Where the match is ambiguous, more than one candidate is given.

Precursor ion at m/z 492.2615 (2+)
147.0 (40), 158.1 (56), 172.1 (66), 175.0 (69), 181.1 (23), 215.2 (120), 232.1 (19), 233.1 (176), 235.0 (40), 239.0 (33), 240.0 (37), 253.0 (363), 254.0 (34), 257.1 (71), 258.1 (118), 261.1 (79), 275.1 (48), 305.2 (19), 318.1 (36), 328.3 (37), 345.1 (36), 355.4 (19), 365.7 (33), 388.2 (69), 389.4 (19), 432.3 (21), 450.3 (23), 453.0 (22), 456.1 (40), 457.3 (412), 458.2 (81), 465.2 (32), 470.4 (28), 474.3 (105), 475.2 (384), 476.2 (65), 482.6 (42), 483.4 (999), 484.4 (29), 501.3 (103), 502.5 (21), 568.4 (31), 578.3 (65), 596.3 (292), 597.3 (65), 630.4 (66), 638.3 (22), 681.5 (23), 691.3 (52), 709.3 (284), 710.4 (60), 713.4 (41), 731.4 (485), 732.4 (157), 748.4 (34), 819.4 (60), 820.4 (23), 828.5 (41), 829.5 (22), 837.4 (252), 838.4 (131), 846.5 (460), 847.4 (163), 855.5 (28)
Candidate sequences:
1. HDTEILQK [0.99]
Modified residues: none | Precursor mass error: +0.1 ppm | Share of listed intensity explained: 66% | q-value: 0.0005 | Taxon: Thermaerobacillus caldiproteolyticus | Neutral mass: 982.508 Da
Ions assigned: 233.1 = b4-H2O++, 235.0 = b2-H2O, 253.0 = b2, 258.1 = y2-NH3, 275.1 = y2, 388.2 = y3, 389.4 = y3 13C, 465.2 = b4-H2O, 483.4 = prec-H2O++, 501.3 = y4, 578.3 = b5-H2O, 596.3 = b5, 597.3 = b5 13C, 630.4 = y5, 691.3 = b6-H2O, 709.3 = b6, 710.4 = b6 13C, 713.4 = y6-H2O, 731.4 = y6, 732.4 = y6 13C, 819.4 = b7-H2O, 837.4 = b7, 838.4 = b7 13C, 846.5 = y7, 847.4 = y7 13C

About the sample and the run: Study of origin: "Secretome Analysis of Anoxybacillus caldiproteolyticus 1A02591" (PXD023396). The specimen is from Thermaerobacillus caldiproteolyticus. Culture supernatant after 12 h at 55°C in casein medium; proteins precipitated with TCA/acetone, denatured in guanidine-HCl, reduced, alkylated, trypsin digested, ZipTip C18 desalted; LC-MS/MS on LTQ Orbitrap Elite. Recorded for this sample: strain: 1A02591; material: culture supernatant (secretome); medium: casein medium (0.3% casein, 0.2% yeast extract, artificial seawater, pH 7.5); time: 12 h growth at 55°C; extract: TCA/acetone precipitated proteins, trypsin digest; genome: JAEILW000000000. The sample was digested using trypsin. Instrument and fragmentation method: LTQ Orbitrap Elite, CID. Expect fragment mass errors of up to 0.5 m/z.